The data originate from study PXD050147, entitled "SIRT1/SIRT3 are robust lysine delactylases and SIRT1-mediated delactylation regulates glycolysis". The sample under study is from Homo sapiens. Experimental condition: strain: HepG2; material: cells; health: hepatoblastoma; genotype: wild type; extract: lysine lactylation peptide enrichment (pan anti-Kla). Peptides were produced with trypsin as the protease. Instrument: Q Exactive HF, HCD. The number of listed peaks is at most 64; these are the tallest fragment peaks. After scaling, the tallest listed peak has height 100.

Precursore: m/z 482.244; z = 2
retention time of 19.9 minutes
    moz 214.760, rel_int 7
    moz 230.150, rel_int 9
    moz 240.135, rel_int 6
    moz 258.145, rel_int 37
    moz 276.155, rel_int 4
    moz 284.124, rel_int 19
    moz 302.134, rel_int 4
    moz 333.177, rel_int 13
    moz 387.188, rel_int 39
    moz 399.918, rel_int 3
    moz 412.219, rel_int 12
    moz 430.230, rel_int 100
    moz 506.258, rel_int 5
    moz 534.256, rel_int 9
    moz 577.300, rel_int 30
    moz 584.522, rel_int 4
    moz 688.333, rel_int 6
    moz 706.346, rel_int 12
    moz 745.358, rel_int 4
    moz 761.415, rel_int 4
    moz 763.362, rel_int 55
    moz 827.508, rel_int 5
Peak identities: y2 (276.155), y3 (333.177), y4 (430.230), y5 (577.300), y6 (706.346), y7 (763.362), b2 (258.145), b3 (387.188), b4 (534.256), b6 (688.333), y4-H2O (412.219), y7-H2O (745.358), b2-H2O (240.135), a2 (230.150), a4 (506.258), PGE internal (284.124)
Peptide: K[Lactyl]GEFPGEK
Posterior probability: 0.90
Formula: C43H66N10O15; Bond coverage: 6 of 7; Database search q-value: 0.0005; Source protein: General transcription factor 3C polypeptide 1 (GTF3C1, Q12789); Species: Homo sapiens